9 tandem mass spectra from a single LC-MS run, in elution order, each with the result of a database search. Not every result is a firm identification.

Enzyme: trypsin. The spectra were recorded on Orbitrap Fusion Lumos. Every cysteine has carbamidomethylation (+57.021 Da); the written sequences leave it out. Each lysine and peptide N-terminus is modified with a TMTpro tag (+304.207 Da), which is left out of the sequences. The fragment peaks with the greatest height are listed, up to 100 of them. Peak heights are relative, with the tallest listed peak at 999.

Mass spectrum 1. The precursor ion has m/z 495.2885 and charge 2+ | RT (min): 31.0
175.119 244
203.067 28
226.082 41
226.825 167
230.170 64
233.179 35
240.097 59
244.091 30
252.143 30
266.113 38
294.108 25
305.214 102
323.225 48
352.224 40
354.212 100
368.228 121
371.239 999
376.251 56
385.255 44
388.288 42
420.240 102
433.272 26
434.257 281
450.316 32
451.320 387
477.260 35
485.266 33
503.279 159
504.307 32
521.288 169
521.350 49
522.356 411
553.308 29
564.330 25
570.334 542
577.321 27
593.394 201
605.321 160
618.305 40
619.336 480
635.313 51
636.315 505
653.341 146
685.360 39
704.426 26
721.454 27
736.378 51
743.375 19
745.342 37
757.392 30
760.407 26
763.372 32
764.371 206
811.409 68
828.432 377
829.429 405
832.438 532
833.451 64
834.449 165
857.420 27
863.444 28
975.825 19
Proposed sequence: AGADPVR
How sure: likely
Measured neutral mass: 988.562 Da
Marked peaks: 175.119 is y1, 244.091 is internal GAD, 305.214 is whole tag, 354.212 is y3-17, 371.239 is y3, 376.251 is b1, 433.272 is b2, 504.307 is b3, 619.336 is b4
Probably mixed in: ESDQQAAK (3+, m/z 495.61): 451.320 is y1, 521.288 is b2, 522.356 is y2, 593.394 is y3, 636.315 is b3, 721.454 is y4, 764.371 is b4

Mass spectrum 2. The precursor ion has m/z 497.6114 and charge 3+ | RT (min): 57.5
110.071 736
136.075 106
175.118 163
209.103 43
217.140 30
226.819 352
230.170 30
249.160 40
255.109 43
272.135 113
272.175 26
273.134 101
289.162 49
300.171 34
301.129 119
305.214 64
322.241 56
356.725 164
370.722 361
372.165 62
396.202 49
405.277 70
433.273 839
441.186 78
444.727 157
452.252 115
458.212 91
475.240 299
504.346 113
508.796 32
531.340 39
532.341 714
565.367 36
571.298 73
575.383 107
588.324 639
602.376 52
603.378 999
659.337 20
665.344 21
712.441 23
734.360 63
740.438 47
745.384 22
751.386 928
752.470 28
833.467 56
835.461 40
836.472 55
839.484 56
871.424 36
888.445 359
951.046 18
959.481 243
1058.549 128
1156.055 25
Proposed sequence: QVAHYLWNR
How sure: near certain
Molecular formula: C63[13C]7H104N18[15N]2O16 | Bond coverage: 8 of 8 | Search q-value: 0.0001 | Measured neutral mass: 1489.812 Da
Marked peaks: 110.071 is imm. H, 136.075 is imm. Y, 175.118 is y1, 209.103 is internal AH, 272.135 is y2-17, 272.175 is internal LW-28, 273.134 is internal HY-28, 289.162 is y2, 300.171 is internal LW, 301.129 is internal HY, 305.214 is whole tag, 370.722 is b4(2+), 372.165 is internal AHY, 405.277 is a1, 433.273 is b1, 444.727 is y6(2+), 452.252 is b5(2+), 458.212 is y3-17, 475.240 is y3, 504.346 is a2, 508.796 is b6(2+), 532.341 is b2, 571.298 is y4-17, 575.383 is a3, 588.324 is y4, 603.378 is b3, 712.441 is a4, 734.360 is y5-17, 740.438 is b4, 751.386 is y5, 871.424 is y6-17, 888.445 is y6, 959.481 is y7, 1058.549 is y8

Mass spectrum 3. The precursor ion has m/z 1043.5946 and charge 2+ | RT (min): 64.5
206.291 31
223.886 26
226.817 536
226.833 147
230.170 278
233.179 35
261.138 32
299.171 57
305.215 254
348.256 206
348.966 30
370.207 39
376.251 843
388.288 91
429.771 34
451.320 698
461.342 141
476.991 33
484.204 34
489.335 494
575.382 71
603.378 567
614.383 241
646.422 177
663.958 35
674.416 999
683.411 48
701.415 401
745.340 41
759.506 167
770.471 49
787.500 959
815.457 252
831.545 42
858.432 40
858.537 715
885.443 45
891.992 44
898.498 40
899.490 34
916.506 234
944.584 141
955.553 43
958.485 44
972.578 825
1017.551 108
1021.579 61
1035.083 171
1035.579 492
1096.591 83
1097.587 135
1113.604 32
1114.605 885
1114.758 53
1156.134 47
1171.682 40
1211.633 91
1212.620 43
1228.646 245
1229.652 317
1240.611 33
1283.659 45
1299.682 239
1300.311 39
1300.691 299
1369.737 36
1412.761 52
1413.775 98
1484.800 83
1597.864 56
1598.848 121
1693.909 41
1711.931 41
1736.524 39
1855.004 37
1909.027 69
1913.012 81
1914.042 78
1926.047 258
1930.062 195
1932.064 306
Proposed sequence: AINALANPTTNSYK
How sure: near certain
Molecular formula: C80[13C]14H154N20[15N]4O28 | Bond coverage: 13 of 13 | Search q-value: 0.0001 | Measured neutral mass: 2085.175 Da
Marked peaks: 299.171 is internal INA, 305.215 is whole tag, 348.256 is a1, 370.207 is internal NALA, 376.251 is b1, 451.320 is y1, 461.342 is a2, 489.335 is b2, 575.382 is a3, 603.378 is b3, 614.383 is y2, 646.422 is a4, 674.416 is b4, 683.411 is y3-18, 701.415 is y3, 759.506 is a5, 770.471 is b5-17, 787.500 is b5, 815.457 is y4, 858.537 is b6, 898.498 is y5-18, 916.506 is y5, 944.584 is a7, 955.553 is b7-17, 972.578 is b7, 1017.551 is y6, 1035.083 is precursor-17(2+), 1096.591 is y7-18, 1097.587 is y7-17, 1114.605 is y7, 1228.646 is y8, 1229.652 is y8 iso1, 1299.682 is y9, 1300.691 is y9 iso1, 1412.761 is y10, 1693.909 is y13-17

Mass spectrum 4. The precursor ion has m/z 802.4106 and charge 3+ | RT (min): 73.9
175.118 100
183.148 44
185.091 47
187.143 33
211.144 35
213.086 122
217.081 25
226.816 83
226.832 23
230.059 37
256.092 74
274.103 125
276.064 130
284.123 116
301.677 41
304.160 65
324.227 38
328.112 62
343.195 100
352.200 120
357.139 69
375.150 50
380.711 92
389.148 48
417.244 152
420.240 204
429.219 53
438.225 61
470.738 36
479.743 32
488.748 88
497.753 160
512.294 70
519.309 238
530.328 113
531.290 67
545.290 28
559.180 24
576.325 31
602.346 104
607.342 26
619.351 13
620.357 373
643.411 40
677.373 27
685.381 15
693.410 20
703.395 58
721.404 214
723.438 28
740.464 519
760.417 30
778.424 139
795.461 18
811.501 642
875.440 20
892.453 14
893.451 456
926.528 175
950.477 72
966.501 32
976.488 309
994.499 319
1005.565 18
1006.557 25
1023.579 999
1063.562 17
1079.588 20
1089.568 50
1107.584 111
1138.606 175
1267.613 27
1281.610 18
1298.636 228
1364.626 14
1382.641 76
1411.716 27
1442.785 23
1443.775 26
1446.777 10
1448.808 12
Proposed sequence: DVTTGDTLCDPDAPIILER
How sure: near certain
Molecular formula: C96[13C]7H170N24[15N]2O37S | Bond coverage: 18 of 18 | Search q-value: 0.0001 | Measured neutral mass: 2404.210 Da
Marked peaks: 175.118 is y1, 183.148 is internal PI-28, 185.091 is internal DP-28, 211.144 is internal PI, 213.086 is internal DP, 217.081 is internal DT, 256.092 is internal TGD-18, 274.103 is internal TGD, 276.064 is internal CD, 284.123 is internal PDA, 304.160 is y2, 324.227 is internal PII, 328.112 is internal DPD, 375.150 is internal TTGD, 389.148 is internal LCD, 417.244 is y3, 420.240 is b1, 512.294 is y9(2+), 519.309 is b2, 530.328 is y4, 602.346 is b3-18, 607.342 is internal PDAPII, 620.357 is b3, 643.411 is y5, 693.410 is a4, 703.395 is b4-18, 721.404 is b4, 723.438 is y6-17, 740.464 is y6, 760.417 is b5-18, 778.424 is b5, 811.501 is y7, 875.440 is b6-18, 893.451 is b6, 926.528 is y8, 966.501 is a7, 976.488 is b7-18, 994.499 is b7, 1005.565 is y9-18, 1006.557 is y9-17, 1023.579 is y9, 1079.588 is a8, 1089.568 is b8-18, 1107.584 is b8, 1138.606 is y10, 1267.613 is b9, 1281.610 is y11-17, 1298.636 is y11, 1364.626 is b10-18, 1382.641 is b10, 1411.716 is y12

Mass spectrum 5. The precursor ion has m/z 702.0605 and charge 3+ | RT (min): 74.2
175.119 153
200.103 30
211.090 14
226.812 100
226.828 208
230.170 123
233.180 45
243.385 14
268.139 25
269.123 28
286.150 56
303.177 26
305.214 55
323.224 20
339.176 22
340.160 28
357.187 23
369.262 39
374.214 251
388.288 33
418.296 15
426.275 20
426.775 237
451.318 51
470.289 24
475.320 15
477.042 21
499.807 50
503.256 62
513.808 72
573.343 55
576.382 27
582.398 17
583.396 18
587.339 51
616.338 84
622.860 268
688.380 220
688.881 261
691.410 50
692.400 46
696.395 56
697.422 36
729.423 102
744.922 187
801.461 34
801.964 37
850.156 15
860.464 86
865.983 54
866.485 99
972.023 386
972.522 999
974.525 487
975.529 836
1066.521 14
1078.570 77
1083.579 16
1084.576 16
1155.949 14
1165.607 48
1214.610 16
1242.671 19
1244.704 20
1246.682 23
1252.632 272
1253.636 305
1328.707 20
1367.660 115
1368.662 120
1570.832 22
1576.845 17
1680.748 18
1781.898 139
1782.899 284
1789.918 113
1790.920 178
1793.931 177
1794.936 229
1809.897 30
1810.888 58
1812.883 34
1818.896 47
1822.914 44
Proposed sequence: KDSSFAMLLEAQR
How sure: near certain
Molecular formula: C80[13C]14H156N20[15N]4O27S | Bond coverage: 12 of 12 | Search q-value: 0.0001 | Measured neutral mass: 2103.160 Da
Marked peaks: 175.119 is y1, 286.150 is y2-17, 303.177 is y2, 305.214 is whole tag, 357.187 is y3-17, 369.262 is b1(2+), 374.214 is y3, 426.775 is b2(2+), 470.289 is b3(2+), 503.256 is y4, 513.808 is b4(2+), 587.339 is b5(2+), 616.338 is y5, 622.860 is b6(2+), 688.380 is b7(2+), 688.881 is b7(2+) iso1, 729.423 is y6, 744.922 is b8(2+), 801.461 is b9(2+), 801.964 is b9(2+) iso1, 860.464 is y7, 865.983 is b10(2+), 866.485 is b10(2+) iso1, 1078.570 is y9, 1165.607 is y10, 1244.704 is b6, 1252.632 is y11, 1253.636 is y11 iso1, 1367.660 is y12, 1368.662 is y12 iso1

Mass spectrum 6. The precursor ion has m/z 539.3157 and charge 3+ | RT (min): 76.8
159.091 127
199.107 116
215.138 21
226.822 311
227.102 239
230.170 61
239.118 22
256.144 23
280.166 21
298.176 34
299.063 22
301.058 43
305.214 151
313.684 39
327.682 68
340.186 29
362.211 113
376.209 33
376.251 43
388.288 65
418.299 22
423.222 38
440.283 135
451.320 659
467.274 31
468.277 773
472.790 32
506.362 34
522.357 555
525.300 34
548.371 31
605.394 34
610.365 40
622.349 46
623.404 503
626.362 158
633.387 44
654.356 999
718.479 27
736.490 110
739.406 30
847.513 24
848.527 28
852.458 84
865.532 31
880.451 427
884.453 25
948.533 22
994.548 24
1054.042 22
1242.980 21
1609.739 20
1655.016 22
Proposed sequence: YWPELTAK
How sure: near certain
Molecular formula: C65[13C]14H120N12[15N]4O19 | Bond coverage: 7 of 7 | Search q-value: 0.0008 | Measured neutral mass: 1614.925 Da
Marked peaks: 159.091 is imm. W, 199.107 is internal PE-28, 215.138 is internal LT, 227.102 is internal PE, 305.214 is whole tag, 340.186 is internal PEL, 440.283 is a1, 451.320 is y1, 468.277 is b1, 472.790 is y6-18(2+), 522.357 is y2, 605.394 is y3-18, 623.404 is y3, 626.362 is a2, 654.356 is b2, 718.479 is y4-18, 736.490 is y4, 847.513 is y5-18, 852.458 is a4, 865.532 is y5, 880.451 is b4

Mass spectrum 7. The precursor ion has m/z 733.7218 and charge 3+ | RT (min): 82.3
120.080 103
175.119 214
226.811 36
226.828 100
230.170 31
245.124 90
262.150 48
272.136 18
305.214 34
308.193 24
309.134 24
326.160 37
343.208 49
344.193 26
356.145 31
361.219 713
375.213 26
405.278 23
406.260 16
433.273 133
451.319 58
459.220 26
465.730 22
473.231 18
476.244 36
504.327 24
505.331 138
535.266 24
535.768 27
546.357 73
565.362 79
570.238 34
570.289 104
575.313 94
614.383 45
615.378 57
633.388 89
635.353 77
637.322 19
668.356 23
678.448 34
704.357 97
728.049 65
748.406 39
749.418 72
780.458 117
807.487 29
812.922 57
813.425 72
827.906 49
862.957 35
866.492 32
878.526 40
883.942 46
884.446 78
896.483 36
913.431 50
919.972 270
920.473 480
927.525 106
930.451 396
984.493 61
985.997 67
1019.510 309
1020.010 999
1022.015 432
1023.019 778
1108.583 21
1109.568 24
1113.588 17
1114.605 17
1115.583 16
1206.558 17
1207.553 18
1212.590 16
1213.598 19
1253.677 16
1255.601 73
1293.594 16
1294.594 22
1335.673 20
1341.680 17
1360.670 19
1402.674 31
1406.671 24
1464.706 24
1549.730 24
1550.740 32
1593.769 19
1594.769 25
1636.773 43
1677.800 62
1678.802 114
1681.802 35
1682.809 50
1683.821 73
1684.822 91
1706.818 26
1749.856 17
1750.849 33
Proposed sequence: QLSFFWRPEEVDVSR
How sure: near certain
Molecular formula: C95[13C]7H152N24[15N]2O28 | Bond coverage: 12 of 14 | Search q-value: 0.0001 | Measured neutral mass: 2198.144 Da
Marked peaks: 120.080 is imm. F, 175.119 is y1, 245.124 is y2-17, 262.150 is y2, 305.214 is whole tag, 343.208 is y3-18, 344.193 is y3-17, 356.145 is internal PEE, 361.219 is y3, 405.278 is a1, 433.273 is b1, 459.220 is y4-17, 465.730 is y8(2+), 476.244 is y4, 535.266 is y9-17(2+), 535.768 is y9-17(2+) iso1, 546.357 is b2, 570.238 is internal PEEVD, 575.313 is y5, 615.378 is b3-18, 633.388 is b3, 635.353 is b7(2+), 637.322 is internal FFWR, 704.357 is y6, 728.049 is precursor-17(3+), 748.406 is b9(2+), 780.458 is b4, 812.922 is b10(2+), 813.425 is b10(2+) iso1, 883.942 is y14(2+), 884.446 is y14(2+) iso1, 913.431 is y8-17, 919.972 is b12(2+), 920.473 is b12(2+) iso1, 927.525 is b5, 930.451 is y8, 1255.601 is y10-17, 1402.674 is y11-17, 1549.730 is y12-17, 1550.740 is y12-17 iso1, 1636.773 is y13-17, 1749.856 is y14-17, 1750.849 is y14-17 iso1
Probably mixed in: TVPM[Oxidation]FNEALAELNK (3+, m/z 734.41): 451.319 is y1, 505.331 is b2, 565.362 is y2, 678.448 is y3, 749.418 is b4, 807.487 is y4, 878.526 is y5, 896.483 is b5

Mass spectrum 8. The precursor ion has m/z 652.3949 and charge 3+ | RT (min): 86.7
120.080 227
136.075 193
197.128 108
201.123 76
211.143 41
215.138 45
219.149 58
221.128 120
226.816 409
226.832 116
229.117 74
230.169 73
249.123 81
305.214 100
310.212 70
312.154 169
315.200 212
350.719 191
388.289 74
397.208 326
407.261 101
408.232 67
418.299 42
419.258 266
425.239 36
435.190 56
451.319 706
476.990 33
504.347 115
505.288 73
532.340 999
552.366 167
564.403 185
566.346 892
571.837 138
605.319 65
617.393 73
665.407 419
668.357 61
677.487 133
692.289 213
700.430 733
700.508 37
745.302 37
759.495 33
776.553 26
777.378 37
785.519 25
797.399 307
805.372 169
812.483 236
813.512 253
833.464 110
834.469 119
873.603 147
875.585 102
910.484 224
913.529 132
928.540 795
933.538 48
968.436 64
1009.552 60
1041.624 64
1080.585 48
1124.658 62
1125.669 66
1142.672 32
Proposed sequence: EAYELVAPILTK
How sure: very likely
Molecular formula: C79[13C]14H153N15[15N]4O25 | Bond coverage: 8 of 11 | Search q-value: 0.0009 | Measured neutral mass: 1954.163 Da
Marked peaks: 136.075 is imm. Y, 305.214 is whole tag, 451.319 is y1, 505.288 is b2, 552.366 is y2, 668.357 is b3, 797.399 is b4, 875.585 is y5, 910.484 is b5, 1009.552 is b6, 1080.585 is b7
Probably mixed in: NLPALDITFVDK (3+, m/z 652.06): 532.340 is b2, 566.346 is y2, 700.430 is b4, 812.483 is y4, 813.512 is b5, 913.529 is y5, 928.540 is b6, 1041.624 is b7, 1142.672 is b8

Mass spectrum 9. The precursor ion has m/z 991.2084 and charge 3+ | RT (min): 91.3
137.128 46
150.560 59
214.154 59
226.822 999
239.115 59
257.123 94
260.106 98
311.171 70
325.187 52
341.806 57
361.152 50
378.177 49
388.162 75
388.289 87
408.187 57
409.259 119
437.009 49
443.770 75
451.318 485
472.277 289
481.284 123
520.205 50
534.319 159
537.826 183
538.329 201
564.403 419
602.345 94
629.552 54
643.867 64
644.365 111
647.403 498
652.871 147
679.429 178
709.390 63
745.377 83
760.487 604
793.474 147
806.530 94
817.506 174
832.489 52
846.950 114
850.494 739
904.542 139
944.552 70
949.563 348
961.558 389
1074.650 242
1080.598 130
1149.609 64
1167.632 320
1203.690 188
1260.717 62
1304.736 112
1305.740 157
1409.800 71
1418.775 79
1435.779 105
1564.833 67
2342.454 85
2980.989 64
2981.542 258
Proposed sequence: GATLIGSGIETMQQISMVGNDLK
How sure: near certain
Molecular formula: C115[13C]14H221N29[15N]4O41S2 | Bond coverage: 18 of 22 | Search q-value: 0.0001 | Measured neutral mass: 2970.603 Da
Marked peaks: 257.123 is internal QQ, 260.106 is internal MQ, 361.152 is internal TMQ, 388.162 is internal MQQ, 451.318 is y1, 534.319 is b3, 564.403 is y2, 647.403 is b4, 679.429 is y3, 760.487 is b5, 793.474 is y4, 817.506 is b6, 832.489 is y5-18, 850.494 is y5, 904.542 is b7, 949.563 is y6, 961.558 is b8, 1074.650 is b9, 1080.598 is y7, 1167.632 is y8, 1203.690 is b10, 1304.736 is b11, 1305.740 is b11 iso1, 1435.779 is b12